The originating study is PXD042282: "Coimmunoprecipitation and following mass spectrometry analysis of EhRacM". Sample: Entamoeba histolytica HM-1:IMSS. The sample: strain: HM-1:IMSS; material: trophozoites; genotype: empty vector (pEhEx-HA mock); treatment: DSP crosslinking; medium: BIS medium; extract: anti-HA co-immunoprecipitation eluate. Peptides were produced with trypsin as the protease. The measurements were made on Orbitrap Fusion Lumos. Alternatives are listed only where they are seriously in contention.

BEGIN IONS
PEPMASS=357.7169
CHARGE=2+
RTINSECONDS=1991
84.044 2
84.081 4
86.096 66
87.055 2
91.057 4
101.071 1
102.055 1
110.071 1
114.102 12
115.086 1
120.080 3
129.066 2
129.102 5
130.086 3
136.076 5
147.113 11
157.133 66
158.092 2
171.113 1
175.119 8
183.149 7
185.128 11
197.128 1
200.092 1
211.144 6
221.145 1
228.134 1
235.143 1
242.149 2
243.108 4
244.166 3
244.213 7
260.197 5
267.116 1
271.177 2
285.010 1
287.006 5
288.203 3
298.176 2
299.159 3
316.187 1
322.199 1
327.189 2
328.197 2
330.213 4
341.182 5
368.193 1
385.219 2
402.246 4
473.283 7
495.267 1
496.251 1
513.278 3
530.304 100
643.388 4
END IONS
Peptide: ALGANLR (very strong)
Mods: none; Formula: C30H55N11O9; Theoretical neutral mass: 713.4184 Da; Cleavages seen: 6 of 6; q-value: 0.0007; Species: Entamoeba histolytica; Precursor neutral mass: 713.419 Da; Order not fixed by the main ion series: none
Peak labels:
- y1, 175.119
- y2, 288.203
- y3, 402.246
- y4, 473.283
- y5, 530.304
- y6, 643.388
- y6^2+, 322.199
- b2, 185.128
- b3, 242.149
- y1-NH3, 158.092
- y2-NH3, 271.177
- y3-NH3, 385.219
- y5-NH3, 513.278
- a2, 157.133
- int(GA-CO), 101.071
- int(GA), 129.066
- int(LG), 171.113
- int(NL), 228.134
- int(GAN), 243.108
- Imm-L/I, 86.096
- Imm-N, 87.055